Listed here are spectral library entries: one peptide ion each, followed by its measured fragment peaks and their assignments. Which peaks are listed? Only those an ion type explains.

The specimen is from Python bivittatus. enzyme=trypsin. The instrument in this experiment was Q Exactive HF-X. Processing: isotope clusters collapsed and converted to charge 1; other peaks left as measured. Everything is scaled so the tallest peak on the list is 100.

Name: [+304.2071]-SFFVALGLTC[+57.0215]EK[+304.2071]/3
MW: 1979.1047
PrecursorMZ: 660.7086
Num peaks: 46
120.081 13 imm F
143.118 2 internal VA-CO
157.134 2 internal AL-CO
171.113 4 internal VA
185.129 3 internal AL
187.144 1 internal LT-CO
197.129 1 internal LT-H2O
215.139 4 internal LT
234.091 1 internal TC[+57.0215]-CO
242.150 4 internal ALG
244.075 1 internal TC[+57.0215]-H2O
254.150 2 internal GLT-H2O
262.086 5 internal TC[+57.0215]
272.160 5 internal GLT
290.081 1 internal C[+57.0215]E
305.214 7 cleaved tag
361.694 2 y3-H2O++
370.700 5 y3++
392.246 4 b1
412.219 1 y4-H2O++
421.224 2 y4++
451.320 40 y1
468.761 2 y5-H2O++
511.323 1 a2
521.305 2 b2-H2O
539.315 13 b2
553.814 1 y7-H2O++
562.352 6 y2-H2O
580.363 29 y2
658.389 6 a3
686.383 66 b3
740.393 31 y3
757.456 5 a4
785.451 75 b4
823.428 2 y4-H2O
828.492 2 a5
841.441 27 y4
856.488 100 b5
936.515 2 y5-H2O
941.576 2 a6
954.524 4 y5
969.573 15 b6
993.535 8 y6-H2O
1011.547 9 y6
1026.594 30 b7
1139.683 1 b8
Probability correct: 99%

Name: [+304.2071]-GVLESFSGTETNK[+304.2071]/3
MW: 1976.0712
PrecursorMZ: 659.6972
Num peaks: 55
120.081 100 imm F
141.066 6 internal GT-H2O
145.061 3 internal SG
159.076 5 internal GT
199.071 8 internal ES-H2O
203.103 5 internal TE-CO
207.113 10 internal SF-CO
213.087 8 internal TE-H2O
216.098 2 internal TN
217.082 2 internal ES
217.097 4 internal SF-H2O
228.098 12 internal SGT-H2O
231.097 8 internal TE
235.108 8 internal SF
243.134 2 internal LE
246.108 4 internal SGT
304.129 6 internal SFS-H2O
305.214 18 cleaved tag
322.140 3 internal SFS
362.236 11 b1
433.309 8 a2
451.320 43 y1
461.305 51 b2
546.393 3 a3
548.337 7 y2-NH3
565.364 43 y2
574.389 55 b3
648.401 2 y3-H2O
649.384 5 y3-NH3
666.411 49 y3
675.436 5 a4
703.432 65 b4
762.469 5 a5
772.453 60 b5-H2O
777.443 5 y4-H2O
778.432 2 y4-NH3
790.464 58 b5
795.454 12 y4
878.491 3 y5-H2O
896.501 3 y5
909.538 7 a6
919.522 14 b6-H2O
935.512 6 y6-H2O
937.532 13 b6
953.522 5 y6
996.571 2 a7
1006.554 6 b7-H2O
1022.543 4 y7-H2O
1024.564 12 b7
1040.554 4 y7
1063.574 3 b8-H2O
1081.585 4 b8
1164.624 3 b9-H2O
1182.633 2 b9
1293.665 2 b10-H2O
Probability correct: 99%

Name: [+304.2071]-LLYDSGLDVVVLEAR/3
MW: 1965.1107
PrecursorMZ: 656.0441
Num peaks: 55
112.087 2 imm R-NH3
136.076 35 imm Y
143.118 7 internal GL-CO
158.092 5 y1-NH3
171.113 8 internal GL
171.149 9 internal VV-CO
175.119 22 y1
185.056 6 internal DS-H2O
185.165 3 internal VL-CO
187.108 7 internal DV-CO
199.144 8 internal VV
203.066 1 internal DS
213.160 4 internal VL
215.103 5 internal DV
229.118 7 internal LD
229.129 7 y2-NH3
242.077 4 internal DSG-H2O
243.134 3 internal LE
246.156 40 y2
260.088 4 internal DSG
279.097 11 internal YD
286.140 11 internal GLD
305.214 9 cleaved tag
314.171 8 internal DVV
358.172 3 y3-NH3
373.172 14 internal DSGL
375.198 19 y3
390.303 7 a1
392.182 4 internal LYD
413.240 5 internal DVVV
418.298 50 b1
471.257 4 y4-NH3
488.283 35 y4
503.388 2 a2
531.383 92 b2
587.351 76 y5
666.450 5 a3
686.419 100 y6
694.446 44 b3
785.488 41 y7
809.473 56 b4
868.511 3 a5
878.494 8 b5-H2O
896.505 26 b5
900.515 34 y8
935.515 20 b6-H2O
953.526 89 b6
1013.598 8 y9
1066.612 9 b7
1070.618 8 y10
1157.650 6 y11
1163.628 11 b8-H2O
1181.636 52 b8
1272.680 2 y12
1280.707 3 b9
Probability correct: 99%

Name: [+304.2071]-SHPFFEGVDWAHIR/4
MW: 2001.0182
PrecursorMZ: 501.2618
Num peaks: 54
110.072 52 imm H
120.081 48 imm F
157.097 2 internal GV
158.092 3 y1-NH3
159.092 74 imm W
175.119 32 y1
181.108 2 internal AH-CO
187.071 3 internal EG
209.103 11 internal AH
213.134 19 y3++
217.134 38 internal PF-CO
223.155 6 internal HI-CO
245.128 20 internal PF
248.653 6 y4++
249.123 11 internal FE-CO
251.150 6 internal HI
277.118 13 internal FE
288.203 24 y2
305.214 8 cleaved tag
313.682 5 b3++
334.140 15 internal FEG
364.251 5 a1
392.197 7 internal PFF
392.246 43 b1
395.184 5 internal WAH
408.235 8 y3-NH3
425.262 49 y3
479.272 4 y4-NH3
496.299 61 y4
511.296 16 b2-H2O
521.240 5 internal PFFE
529.305 100 b2
578.261 6 internal PFFEG
665.351 20 y5-NH3
682.378 53 y5
745.431 56 a4
773.426 36 b4
780.379 3 y6-NH3
797.405 45 y6
892.500 10 a5
896.474 3 y7
920.494 19 b5
935.485 2 y8-H2O
953.495 30 y8
1049.536 19 b6
1064.527 6 y9-H2O
1082.536 15 y9
1088.548 2 b7-H2O
1106.559 40 b7
1177.632 6 a8
1205.626 4 b8
1229.606 10 y10
1320.653 22 b9
1376.672 2 y11
Probability correct: 99%

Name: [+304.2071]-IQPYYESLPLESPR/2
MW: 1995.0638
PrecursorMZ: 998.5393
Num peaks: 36
112.087 2 imm R-NH3
136.076 5 imm Y
158.092 2 y1-NH3
175.119 12 y1
255.145 12 y2-NH3
272.172 11 y2
305.214 30 cleaved tag
340.187 4 internal PLE
342.178 5 y3-NH3
359.204 31 y3
390.304 44 a1
418.299 100 b1
427.219 4 internal ESLP
488.247 4 y4
518.362 10 a2
546.358 85 b2
553.230 5 internal PYYE
640.262 2 internal PYYES
681.357 8 y6-NH3
698.383 32 y6
778.479 5 a4
806.472 12 b4
811.468 7 y7
898.499 30 y8
941.543 2 a5
969.538 8 b5
1027.542 14 y9
1098.579 10 b6
1167.603 6 b7-H2O
1185.610 9 b7
1190.606 18 y10
1270.694 2 a8
1280.683 8 b8-H2O
1298.697 13 b8
1353.670 12 y11
1561.758 37 y13-NH3
Probability correct: 99%

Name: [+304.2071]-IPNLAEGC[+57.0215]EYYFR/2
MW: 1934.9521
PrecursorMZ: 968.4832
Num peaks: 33
136.076 2 imm Y
158.092 1 y1-NH3
175.119 6 y1
212.103 4 internal PN
305.161 2 y2-NH3
305.214 25 cleaved tag
322.187 1 y2
325.187 3 internal PNL
347.102 1 internal EGC[+57.0215]
390.303 39 a1
396.224 1 internal PNLA
418.298 67 b1
468.224 1 y3-NH3
485.251 2 y3
525.267 1 internal PNLAE
629.394 3 b3
648.313 8 y4
714.482 1 a4
742.478 4 b4
777.358 1 y5
813.516 2 b5
937.385 1 y6
942.557 3 b6
994.408 17 y7
1123.450 5 y8
1194.489 8 y9
1288.653 2 b9
1307.573 5 y10
1404.589 2 y11-NH3
1421.618 3 y11
1501.643 6 y12-NH3
1518.667 100 y12
1935.958 36 precursor
Probability correct: 99%